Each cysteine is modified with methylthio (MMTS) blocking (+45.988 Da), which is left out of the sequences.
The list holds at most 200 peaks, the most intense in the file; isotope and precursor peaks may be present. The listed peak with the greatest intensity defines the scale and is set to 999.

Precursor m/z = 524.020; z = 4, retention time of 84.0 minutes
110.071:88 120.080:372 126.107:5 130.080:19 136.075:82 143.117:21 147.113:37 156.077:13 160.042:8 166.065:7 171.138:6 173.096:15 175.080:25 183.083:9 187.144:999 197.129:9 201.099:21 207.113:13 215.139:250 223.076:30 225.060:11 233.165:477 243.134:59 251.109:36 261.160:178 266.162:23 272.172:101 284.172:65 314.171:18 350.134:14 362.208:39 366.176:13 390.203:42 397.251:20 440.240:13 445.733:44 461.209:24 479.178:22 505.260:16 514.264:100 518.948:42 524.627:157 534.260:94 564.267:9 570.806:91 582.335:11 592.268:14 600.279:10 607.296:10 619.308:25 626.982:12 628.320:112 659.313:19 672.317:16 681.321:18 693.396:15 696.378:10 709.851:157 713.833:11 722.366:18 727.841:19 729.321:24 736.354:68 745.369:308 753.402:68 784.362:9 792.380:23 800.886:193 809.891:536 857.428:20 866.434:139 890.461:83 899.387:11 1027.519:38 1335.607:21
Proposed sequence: TIFLEAYDIHHGNGQLHK, high, 99%
Modified residues: none; Molecular formula: C95H141N27O27; Calculated monoisotopic mass: 2092.0490 Da; Bonds covered: 14 of 17; Source protein: Spherulation-specific family 4 (HPBE_LOCUS22514, A0A183GIP3); Protein's organism: Heligmosomoides polygyrus; Precursor neutral mass: 2092.051 Da; Residues the ladder does not order: T1-I2, G14-L16
Fragment ions: y(1)+ (147.11), y(2)+ (284.17), y(5)+ (582.34), y(6)+ (696.38), y(7)+ (753.40), y(8)+ (890.46), y(8)++ (445.73), y(9)+ (1027.52), y(9)++ (514.26), y(10)++ (570.81), y(11)++ (628.32), y(12)++ (709.85), y(13)++ (745.37), y(14)++ (809.89), y(15)++ (866.43), y(16)+++ (626.98), b(2)+ (215.14), b(3)+ (362.21), y(2)-H2O+ (266.16), y(11)-H2O++ (619.31), y(14)-H2O++ (800.89), y(15)-H2O++ (857.43), b(2)-H2O+ (197.13), a(2)+ (187.14), internal IF-CO (233.17), internal LE (243.13), internal IF (261.16), internal LEA (314.17), internal AYD (350.13), internal DIH (366.18), internal FLE (390.20), internal EAYD (479.18), imm H (110.07), imm F (120.08), imm Y (136.08)

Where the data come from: Species sampled: Heligmosomoides polygyrus bakeri. Sample conditions: material: excretory-secretory products; time: L4 stage (6 days post infection). Proteins were proteolysed with trypsin. Spectrometer: LTQ Orbitrap Elite.